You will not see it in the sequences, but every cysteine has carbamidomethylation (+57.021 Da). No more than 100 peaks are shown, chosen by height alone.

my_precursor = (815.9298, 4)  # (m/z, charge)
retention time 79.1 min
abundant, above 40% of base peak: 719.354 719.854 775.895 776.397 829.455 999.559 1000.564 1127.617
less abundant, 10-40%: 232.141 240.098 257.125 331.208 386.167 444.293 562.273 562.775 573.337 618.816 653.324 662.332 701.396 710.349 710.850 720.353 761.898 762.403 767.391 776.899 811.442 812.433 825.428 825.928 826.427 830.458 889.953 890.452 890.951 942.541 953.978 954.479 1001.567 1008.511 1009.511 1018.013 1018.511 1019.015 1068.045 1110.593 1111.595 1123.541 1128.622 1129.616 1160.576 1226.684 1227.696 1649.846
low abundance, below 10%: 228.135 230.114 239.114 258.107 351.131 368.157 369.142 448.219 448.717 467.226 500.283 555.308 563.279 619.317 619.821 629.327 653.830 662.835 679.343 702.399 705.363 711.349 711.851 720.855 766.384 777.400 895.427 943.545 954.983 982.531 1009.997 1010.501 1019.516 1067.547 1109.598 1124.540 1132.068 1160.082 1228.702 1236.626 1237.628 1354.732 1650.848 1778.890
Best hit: TRIEEHELDLSNLVEQQVQGIQQEIVGR, very strong, 99%
PTMs: none
Calculated mass: 3259.6797 Da
Precursor error: +3.2 ppm
Share of listed intensity explained: 95%
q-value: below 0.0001
Taxon: Drosophila melanogaster
Annotated peaks: 228.135 = int(NL) | 230.114 = int(EQ-CO) | 232.141 = y2 | 240.098 = int(EQ-H2O) | 257.125 = int(QQ) | 258.107 = int(EQ) | 331.208 = y3 | 368.157 = int(EQQ-H2O) | 386.167 = int(EQQ) | 444.293 = y4 | 448.219 = b7++ | 448.717 = b7++ 13C | 500.283 = b4 | 555.308 = y10-H2O++ | 562.273 = b9++ | 562.775 = b9++ 13C | 563.279 = b9++ 13C2 | 573.337 = y5 | 618.816 = b10++ | 619.317 = b10++ 13C | 619.821 = b10++ 13C2 | 629.327 = b5 | 653.324 = b11-H2O++ | 653.830 = b11-H2O++ 13C | 662.332 = b11++ | 662.835 = b11++ 13C | 701.396 = y6 | 702.399 = y6 13C | 710.349 = b12-H2O++ | 710.850 = b12-H2O++ 13C | 711.349 = b12-H2O++ 13C2 | 711.851 = b12-H2O++ 13C3 | 719.354 = b12++ | 719.854 = b12++ 13C | 720.353 = b12++ 13C2 | 720.855 = b12++ 13C3 | 766.384 = b6 | 767.391 = b13-NH3++ | 775.895 = b13++ | 776.397 = b13++ 13C | 776.899 = b13++ 13C2 | 777.400 = b13++ 13C3 | 811.442 = y7-H2O | 812.433 = y7-NH3 | 825.428 = b14++ | 825.928 = b14++ 13C | 826.427 = b14++ 13C2 | 829.455 = y7 | 830.458 = y7 13C | 889.953 = b15++ | 890.452 = b15++ 13C | 890.951 = b15++ 13C2 | 895.427 = b7 | 942.541 = y8 | 943.545 = y8 13C | 953.978 = b16++ | 954.479 = b16++ 13C | 954.983 = b16++ 13C2 | 982.531 = y9-NH3 | 999.559 = y9 | 1000.564 = y9 13C | 1001.567 = y9 13C2 | 1008.511 = b8 | 1009.511 = b8 13C | 1018.013 = b17++ | 1018.511 = b17++ 13C | 1019.015 = b17++ 13C2 | 1019.516 = b17++ 13C3 | 1067.547 = b18++ | 1068.045 = b18++ 13C | 1109.598 = y10-H2O | 1110.593 = y10-NH3 | 1111.595 = y10-NH3 13C | 1123.541 = b9 | 1124.540 = b9 13C | 1127.617 = y10 | 1128.622 = y10 13C | 1129.616 = y10 13C2 | 1160.082 = b20++ | 1160.576 = b20++ 13C | 1226.684 = y11 | 1227.696 = y11 13C | 1228.702 = y11 13C2 | 1236.626 = b10 | 1237.628 = b10 13C | 1354.732 = y12 | 1649.846 = b14 | 1650.848 = b14 13C | 1778.890 = b15

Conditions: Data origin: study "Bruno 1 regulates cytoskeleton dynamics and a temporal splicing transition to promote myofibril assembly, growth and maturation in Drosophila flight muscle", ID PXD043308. Derived from Drosophila melanogaster. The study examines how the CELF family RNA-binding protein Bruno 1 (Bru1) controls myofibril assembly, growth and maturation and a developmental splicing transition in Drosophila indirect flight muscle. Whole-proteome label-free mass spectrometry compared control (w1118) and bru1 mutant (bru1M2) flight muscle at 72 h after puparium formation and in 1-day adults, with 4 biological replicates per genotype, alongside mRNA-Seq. Sample conditions: material: flight muscle. Protease for the digest: trypsin. Fragment spectra were generated by HCD and measured on Q Exactive HF.